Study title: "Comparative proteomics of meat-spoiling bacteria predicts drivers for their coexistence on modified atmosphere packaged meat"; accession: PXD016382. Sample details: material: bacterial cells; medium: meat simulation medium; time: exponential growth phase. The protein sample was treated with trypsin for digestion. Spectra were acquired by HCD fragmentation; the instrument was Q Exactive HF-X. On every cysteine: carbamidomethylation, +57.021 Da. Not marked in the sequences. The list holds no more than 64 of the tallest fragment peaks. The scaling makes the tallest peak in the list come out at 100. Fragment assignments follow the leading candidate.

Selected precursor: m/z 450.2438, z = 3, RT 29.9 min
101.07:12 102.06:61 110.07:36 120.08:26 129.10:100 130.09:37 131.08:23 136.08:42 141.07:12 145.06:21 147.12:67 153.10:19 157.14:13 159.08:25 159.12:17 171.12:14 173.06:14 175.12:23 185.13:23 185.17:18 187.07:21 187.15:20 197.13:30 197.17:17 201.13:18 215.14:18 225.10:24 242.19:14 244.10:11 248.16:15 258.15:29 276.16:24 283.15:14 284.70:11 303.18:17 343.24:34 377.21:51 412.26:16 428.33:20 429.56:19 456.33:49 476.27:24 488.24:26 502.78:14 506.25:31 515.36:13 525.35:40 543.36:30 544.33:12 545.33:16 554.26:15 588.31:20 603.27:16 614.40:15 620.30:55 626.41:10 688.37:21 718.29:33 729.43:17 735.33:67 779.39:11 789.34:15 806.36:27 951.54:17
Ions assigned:
imm. E: 102.06
y1-H2O+: 129.10
y1-NH3+: 130.09
int SA-CO: 131.08
int SA-H2O: 141.07
y1+: 147.12
int SA: 159.08
int AD: 187.07
int IT-CO: 187.15
int IT-H2O: 197.13
int LS: 201.13
int IT: 215.14
b2+: 242.19
int NE: 244.10
y2-H2O+: 258.15
y2+: 276.16
b3+: 343.24
y3+: 377.21
a4+: 428.33
b4+: 456.33
y4-H2O+: 488.24
y4+: 506.25
a5+: 515.36
b5-H2O+: 525.35
b5+: 543.36
y5-NH3+: 603.27
b6+: 614.40
y5+: 620.30
b7+: 729.43
y6+: 735.33
y7-NH3+: 789.34
y7+: 806.36
Proposed peptides: {"KITLSADNETEK": "99%"}
Chemical formula: C56H97N15O23
Precursor error: +15.8 ppm
Matched intensity: 63%
Bond coverage: 10 of 11
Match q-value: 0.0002
Taxon: Brochothrix thermosphacta